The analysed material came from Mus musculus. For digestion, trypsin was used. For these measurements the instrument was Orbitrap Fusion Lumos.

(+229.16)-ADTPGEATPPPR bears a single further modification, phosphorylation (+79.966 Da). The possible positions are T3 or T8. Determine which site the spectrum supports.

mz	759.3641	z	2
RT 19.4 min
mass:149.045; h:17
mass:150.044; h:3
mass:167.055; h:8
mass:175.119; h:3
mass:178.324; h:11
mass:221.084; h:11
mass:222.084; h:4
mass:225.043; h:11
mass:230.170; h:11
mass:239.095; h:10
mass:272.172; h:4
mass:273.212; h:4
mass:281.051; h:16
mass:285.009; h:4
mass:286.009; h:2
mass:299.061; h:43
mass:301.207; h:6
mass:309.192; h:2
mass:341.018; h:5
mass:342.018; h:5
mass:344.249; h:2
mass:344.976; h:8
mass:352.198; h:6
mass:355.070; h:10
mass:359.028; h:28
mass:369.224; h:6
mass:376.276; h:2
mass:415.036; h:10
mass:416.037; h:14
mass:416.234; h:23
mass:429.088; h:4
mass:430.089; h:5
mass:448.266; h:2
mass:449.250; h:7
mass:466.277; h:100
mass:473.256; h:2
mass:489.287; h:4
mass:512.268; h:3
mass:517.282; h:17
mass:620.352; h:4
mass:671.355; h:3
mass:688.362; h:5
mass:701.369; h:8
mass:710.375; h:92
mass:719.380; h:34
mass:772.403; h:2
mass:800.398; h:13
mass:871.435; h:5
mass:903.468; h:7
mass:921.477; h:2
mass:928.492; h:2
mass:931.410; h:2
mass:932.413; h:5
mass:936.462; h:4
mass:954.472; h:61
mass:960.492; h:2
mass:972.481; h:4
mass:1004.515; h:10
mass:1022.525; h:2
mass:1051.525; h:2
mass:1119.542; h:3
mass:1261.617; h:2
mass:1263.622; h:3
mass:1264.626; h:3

The modified site is T8, giving (+229.16)-ADTPGEAT(+79.97)PPPR. T8 fits b(3) at 517.282, b(6) at 800.398 and b(7) at 871.435; the alternative, T3, fails to.

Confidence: very strong
Peak identities:
175.12	y(1)
272.17	y(2)
369.22	y(3)
466.28	y(4)
301.21	b(1)
416.23	b(2)
517.28	b(3)
671.36	b(5)
800.40	b(6)
871.44	b(7)
352.20	y(3)-NH3
448.27	y(4)-H2O
449.25	y(4)-NH3
620.35	y(6)-H3PO4
903.47	y(9)-H3PO4
1004.52	y(10)-H3PO4
1119.54	y(11)-H3PO4
954.47	b(8)-H3PO4
1051.53	b(9)-H3PO4
273.21	a(1)
489.29	a(3)
772.40	a(6)
710.38	prec-H3PO4++
230.17	intact tag